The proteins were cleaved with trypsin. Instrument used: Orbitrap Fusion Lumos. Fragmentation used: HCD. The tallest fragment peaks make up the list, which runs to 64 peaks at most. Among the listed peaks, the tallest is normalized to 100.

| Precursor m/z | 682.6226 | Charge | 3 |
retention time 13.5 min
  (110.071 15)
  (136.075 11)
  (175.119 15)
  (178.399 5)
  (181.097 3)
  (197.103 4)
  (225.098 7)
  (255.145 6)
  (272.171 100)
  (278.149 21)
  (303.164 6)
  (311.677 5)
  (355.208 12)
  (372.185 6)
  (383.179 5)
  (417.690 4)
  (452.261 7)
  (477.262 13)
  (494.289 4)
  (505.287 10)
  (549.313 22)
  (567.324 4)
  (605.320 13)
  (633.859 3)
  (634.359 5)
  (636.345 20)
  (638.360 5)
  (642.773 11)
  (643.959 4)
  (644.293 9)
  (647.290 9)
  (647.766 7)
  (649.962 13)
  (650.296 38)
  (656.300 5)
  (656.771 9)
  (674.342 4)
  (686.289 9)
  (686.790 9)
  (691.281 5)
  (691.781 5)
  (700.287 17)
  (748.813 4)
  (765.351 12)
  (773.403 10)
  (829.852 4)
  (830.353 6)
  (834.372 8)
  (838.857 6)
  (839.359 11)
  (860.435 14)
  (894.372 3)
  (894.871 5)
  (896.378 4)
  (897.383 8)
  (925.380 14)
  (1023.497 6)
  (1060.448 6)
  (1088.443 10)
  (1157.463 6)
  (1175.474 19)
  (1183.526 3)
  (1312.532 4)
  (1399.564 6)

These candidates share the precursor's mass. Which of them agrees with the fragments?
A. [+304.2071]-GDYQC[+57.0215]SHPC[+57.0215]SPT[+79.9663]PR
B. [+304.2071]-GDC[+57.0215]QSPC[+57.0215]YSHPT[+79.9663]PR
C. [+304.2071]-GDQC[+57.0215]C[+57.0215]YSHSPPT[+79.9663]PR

Best fit: C
Matching b and y ions: 5 for A, 5 for B and 14 for C.

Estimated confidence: 99%
Peak identities:
110.071 → H immonium
136.075 → Y immonium
175.119 → y1
197.103 → internal SH-CO
225.098 → internal SH
255.145 → y2-NH3
272.171 → y2
355.208 → y3-H3PO4
452.261 → y4-H3PO4
477.262 → b2
549.313 → y5-H3PO4
605.320 → b3
636.345 → y6-H3PO4
647.290 → y5
647.766 → b8-H2O 2+
649.962 → parent-H3PO4 3+
656.771 → b8 2+
691.281 → b9-H2O 2+
691.781 → b9-H2O 2+ isotope
700.287 → b9 2+
748.813 → b10 2+
765.351 → b4
773.403 → y7-H3PO4
838.857 → b12-H3PO4 2+
839.359 → b12-H3PO4 2+ isotope
860.435 → y8-H3PO4
897.383 → a5
925.380 → b5
1023.497 → y9-H3PO4
1060.448 → a6
1088.443 → b6
1157.463 → b7-H2O
1175.474 → b7
1183.526 → y10-H3PO4
1312.532 → b8
1399.564 → b9